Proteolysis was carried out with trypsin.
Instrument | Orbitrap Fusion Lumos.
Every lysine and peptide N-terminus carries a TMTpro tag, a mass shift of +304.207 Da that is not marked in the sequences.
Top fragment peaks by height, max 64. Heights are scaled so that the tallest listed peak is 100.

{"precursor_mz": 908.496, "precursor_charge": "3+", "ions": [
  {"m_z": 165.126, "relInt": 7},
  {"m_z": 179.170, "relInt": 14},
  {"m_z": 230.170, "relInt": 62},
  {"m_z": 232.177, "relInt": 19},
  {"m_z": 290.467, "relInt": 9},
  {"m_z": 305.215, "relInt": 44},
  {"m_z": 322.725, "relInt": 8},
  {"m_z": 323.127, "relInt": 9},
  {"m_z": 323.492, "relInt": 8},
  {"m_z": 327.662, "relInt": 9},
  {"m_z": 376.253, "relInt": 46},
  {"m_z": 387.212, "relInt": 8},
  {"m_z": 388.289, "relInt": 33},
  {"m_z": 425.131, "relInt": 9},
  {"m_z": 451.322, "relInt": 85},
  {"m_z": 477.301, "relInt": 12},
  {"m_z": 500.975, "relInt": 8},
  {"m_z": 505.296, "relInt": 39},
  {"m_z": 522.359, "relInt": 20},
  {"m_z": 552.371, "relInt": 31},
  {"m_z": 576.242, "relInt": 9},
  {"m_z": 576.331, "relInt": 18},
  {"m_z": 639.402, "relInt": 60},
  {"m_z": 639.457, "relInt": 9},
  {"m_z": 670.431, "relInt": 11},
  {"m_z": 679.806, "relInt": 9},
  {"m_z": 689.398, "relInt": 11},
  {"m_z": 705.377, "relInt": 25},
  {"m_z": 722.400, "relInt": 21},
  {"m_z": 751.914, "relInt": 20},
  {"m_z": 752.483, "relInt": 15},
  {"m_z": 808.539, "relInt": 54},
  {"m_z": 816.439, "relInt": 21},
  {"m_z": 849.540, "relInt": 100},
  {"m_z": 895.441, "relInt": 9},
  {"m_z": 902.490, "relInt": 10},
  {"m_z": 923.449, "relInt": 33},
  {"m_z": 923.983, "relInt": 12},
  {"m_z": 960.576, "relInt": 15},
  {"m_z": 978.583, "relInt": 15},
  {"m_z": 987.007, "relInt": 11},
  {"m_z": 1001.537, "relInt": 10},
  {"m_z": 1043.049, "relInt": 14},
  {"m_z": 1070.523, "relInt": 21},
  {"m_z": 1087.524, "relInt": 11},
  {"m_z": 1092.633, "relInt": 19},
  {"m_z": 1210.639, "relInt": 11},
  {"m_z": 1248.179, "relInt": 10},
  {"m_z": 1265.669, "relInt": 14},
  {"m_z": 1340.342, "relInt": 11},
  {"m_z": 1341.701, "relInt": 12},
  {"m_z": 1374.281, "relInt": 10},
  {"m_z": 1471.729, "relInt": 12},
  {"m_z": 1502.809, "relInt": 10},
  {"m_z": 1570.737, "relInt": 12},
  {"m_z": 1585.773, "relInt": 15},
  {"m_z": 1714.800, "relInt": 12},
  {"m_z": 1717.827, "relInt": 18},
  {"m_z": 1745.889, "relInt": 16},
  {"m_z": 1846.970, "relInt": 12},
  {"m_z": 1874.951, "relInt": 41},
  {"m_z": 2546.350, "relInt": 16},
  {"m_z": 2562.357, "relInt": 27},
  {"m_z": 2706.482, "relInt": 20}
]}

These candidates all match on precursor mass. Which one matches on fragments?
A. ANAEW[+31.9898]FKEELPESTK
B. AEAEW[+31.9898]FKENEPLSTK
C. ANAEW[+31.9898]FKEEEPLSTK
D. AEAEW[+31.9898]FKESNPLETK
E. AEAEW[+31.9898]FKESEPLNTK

AEAEW[+31.9898]FKENEPLSTK, option B.

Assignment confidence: 90%
Ion assignments: cleaved tag = 305.215, b1 = 376.253, y1 = 451.322, a2 = 477.301, b2 = 505.296, y2 = 552.371, b3 = 576.331, y3 = 639.402, b4 = 705.377, b7++ = 751.914, y4 = 752.483, b8++ = 816.439, y5 = 849.540, p-H2O+++ = 902.490, b5 = 923.449, y6-H2O = 960.576, y6 = 978.583, b12++ = 1043.049, b6 = 1070.523, y7 = 1092.633, b7 = 1502.809, b10 = 1874.951